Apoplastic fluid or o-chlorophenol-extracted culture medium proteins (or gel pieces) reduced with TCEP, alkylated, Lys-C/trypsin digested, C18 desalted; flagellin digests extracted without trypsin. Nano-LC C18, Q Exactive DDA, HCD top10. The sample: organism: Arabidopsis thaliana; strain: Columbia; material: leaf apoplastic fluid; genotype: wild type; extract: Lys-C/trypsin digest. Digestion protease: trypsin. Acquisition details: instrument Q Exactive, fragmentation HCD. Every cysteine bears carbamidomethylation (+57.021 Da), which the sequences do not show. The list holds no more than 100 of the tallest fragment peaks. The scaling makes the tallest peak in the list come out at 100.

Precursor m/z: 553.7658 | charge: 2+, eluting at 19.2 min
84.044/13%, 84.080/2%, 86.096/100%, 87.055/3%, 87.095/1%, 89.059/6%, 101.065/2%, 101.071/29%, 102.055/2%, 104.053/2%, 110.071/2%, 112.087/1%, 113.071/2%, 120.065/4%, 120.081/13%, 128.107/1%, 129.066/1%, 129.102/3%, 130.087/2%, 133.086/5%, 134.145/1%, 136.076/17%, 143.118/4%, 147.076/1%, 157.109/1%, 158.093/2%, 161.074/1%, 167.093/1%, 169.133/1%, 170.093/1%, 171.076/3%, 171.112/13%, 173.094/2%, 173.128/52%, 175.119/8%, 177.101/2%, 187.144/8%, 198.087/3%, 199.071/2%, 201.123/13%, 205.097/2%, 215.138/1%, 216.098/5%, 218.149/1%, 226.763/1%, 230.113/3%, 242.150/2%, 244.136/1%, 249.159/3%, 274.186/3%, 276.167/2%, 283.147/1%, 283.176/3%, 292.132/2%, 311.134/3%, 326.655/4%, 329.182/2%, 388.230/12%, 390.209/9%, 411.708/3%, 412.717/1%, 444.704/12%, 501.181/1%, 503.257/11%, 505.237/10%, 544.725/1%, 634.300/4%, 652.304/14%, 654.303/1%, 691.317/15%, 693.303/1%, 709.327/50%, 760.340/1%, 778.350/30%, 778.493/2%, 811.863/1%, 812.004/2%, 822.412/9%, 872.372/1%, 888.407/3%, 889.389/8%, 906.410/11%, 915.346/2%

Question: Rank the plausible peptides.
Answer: SLQSGMDNVR
Probability correct: 0.99
Next best: n/a

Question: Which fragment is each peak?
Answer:
175.12  y1
274.19  y2
388.23  y3
503.26  y4
634.30  y5
691.32  y6
778.35  y7
906.41  y8
201.12  b2
329.18  b3
157.11  y1-18
158.09  y1-17
760.34  y7-18
888.41  y8-18
889.39  y8-17
444.70  y8-18(2+)
173.13  a2
198.09  int QS-18
216.10  int QS
242.15  int LQ
84.04  immonium Q-17
86.10  immonium L/I
87.06  immonium N
101.07  immonium Q
104.05  immonium M
112.09  immonium R-17

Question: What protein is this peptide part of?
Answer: Ferredoxin--nitrite reductase, chloroplastic (NIR1, Q39161, Arabidopsis thaliana), residues 193 to 202; the same sequence is also encoded elsewhere (other genes: 12).

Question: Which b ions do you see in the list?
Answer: b2 and b3.

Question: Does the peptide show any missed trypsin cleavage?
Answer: Zero.

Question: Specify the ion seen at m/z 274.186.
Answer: The ion y2 accounts for m/z 274.186: the last 2 residues (VR), charge 1+.